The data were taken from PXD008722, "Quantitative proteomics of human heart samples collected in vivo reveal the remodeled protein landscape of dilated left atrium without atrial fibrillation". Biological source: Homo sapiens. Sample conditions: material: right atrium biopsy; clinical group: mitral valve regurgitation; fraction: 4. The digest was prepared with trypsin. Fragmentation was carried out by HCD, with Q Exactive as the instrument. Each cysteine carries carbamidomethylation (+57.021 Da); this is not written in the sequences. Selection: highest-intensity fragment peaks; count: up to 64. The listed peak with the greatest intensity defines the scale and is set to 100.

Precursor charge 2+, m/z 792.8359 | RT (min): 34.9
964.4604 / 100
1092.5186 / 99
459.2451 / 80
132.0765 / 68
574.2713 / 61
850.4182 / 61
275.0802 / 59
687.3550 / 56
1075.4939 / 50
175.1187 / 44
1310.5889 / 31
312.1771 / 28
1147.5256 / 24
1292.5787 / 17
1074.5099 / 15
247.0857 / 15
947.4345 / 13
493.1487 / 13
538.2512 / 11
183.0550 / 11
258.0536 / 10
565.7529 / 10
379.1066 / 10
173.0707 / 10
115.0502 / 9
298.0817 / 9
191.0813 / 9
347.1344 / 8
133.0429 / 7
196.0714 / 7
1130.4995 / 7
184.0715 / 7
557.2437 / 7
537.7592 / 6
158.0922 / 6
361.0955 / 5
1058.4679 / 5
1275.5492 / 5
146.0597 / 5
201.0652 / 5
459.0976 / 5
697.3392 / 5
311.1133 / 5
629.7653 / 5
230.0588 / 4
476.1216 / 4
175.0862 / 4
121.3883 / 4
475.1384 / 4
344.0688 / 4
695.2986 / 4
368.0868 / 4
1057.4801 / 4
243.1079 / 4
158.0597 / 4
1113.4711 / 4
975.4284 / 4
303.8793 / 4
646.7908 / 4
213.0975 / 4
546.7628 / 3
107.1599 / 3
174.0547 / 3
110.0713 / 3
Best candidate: NCW[+31.9898]QNYLDFHR (90%)
Elemental formula: C69H93N21O21S | Explained intensity: 76% | Backbone bonds with an ion: 9 of 10 | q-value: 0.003 | Protein: Cytochrome c oxidase subunit 6B1 (COX6B1, P14854)
Fragment assignments:
110.07 Imm-H
133.04 Imm-C(cam)
158.09 y1-NH3
175.12 y1
243.11 int. QN
247.09 a2
258.05 b2-NH3
275.08 b2
312.18 y2
347.13 int. W[+31.9898]Q
379.11 int. CW[+31.9898]
459.25 y3
475.14 b3-H2O
476.12 b3-NH3
493.15 b3
537.76 y8-H2O++
538.25 y8-NH3++
546.76 y8++
557.24 y4-NH3
574.27 y4
646.79 y9-H2O++
687.36 y5
850.42 y6
947.43 y7-NH3
964.46 y7
1074.51 y8-H2O
1075.49 y8-NH3
1092.52 y8
1292.58 y9-H2O
1310.59 y9